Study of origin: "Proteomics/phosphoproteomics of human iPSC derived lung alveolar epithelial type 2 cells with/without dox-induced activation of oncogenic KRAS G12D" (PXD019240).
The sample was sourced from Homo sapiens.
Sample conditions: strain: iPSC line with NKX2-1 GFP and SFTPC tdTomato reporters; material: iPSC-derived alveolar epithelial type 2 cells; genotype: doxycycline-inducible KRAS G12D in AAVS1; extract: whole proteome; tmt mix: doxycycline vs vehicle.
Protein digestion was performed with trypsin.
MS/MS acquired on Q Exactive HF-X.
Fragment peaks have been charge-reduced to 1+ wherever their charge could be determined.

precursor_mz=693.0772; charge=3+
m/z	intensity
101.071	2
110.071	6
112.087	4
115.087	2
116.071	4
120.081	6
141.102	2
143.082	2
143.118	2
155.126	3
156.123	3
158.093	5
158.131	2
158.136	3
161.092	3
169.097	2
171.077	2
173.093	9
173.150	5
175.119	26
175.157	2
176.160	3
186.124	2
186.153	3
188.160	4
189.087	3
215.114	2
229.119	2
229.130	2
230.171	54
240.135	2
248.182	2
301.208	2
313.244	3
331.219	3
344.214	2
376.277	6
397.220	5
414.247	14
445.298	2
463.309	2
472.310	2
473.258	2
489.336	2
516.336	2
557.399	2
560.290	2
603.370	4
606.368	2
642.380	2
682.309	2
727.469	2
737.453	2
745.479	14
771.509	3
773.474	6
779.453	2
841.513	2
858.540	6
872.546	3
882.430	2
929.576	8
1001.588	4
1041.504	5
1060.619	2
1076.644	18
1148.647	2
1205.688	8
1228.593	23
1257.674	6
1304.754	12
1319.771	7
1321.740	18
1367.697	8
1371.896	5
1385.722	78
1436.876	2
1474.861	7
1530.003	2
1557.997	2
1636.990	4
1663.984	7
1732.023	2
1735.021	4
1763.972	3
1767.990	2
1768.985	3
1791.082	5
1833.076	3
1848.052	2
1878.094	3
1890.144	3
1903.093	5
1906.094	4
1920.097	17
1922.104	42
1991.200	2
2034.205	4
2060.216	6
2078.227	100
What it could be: {"STGK(tmt)GIVEFASK(tmt)PAAR": "99%"}
Chemical formula: C87[13C]8H159N23[15N]2O26
Monoisotopic mass: 2076.2097 Da
Mass error: +0.0 ppm
Explained intensity: 33%
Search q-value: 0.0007
From protein: Splicing factor, proline- and glutamine-rich (SFPQ, P23246)
Fragment annotation: imm R-NH3 = 112.087; imm F = 120.081; y(1)-NH3+ = 158.093; a(2)+ = 161.092; b(2)-H2O+ = 171.077; y(1)+ = 175.119; b(2)+ = 189.087; y(2)-NH3+ = 229.130; intact tag = 230.171; internal PAA = 240.135; y(4)-NH3+ = 397.220; y(4)+ = 414.247; internal GK(tmt)G = 472.310; internal TGK(tmt) = 516.336; b(4)+ = 603.370; b(5)-H2O+ = 642.380; a(6)+ = 745.479; y(5)+ = 771.509; b(6)+ = 773.474; y(6)-NH3+ = 841.513; y(6)+ = 858.540; b(7)+ = 872.546; y(7)+ = 929.576; b(8)+ = 1001.588; y(8)+ = 1076.644; b(9)+ = 1148.647; y(9)+ = 1205.688; y(10)+ = 1304.754; y(12)+ = 1474.861; b(12)+ = 1663.984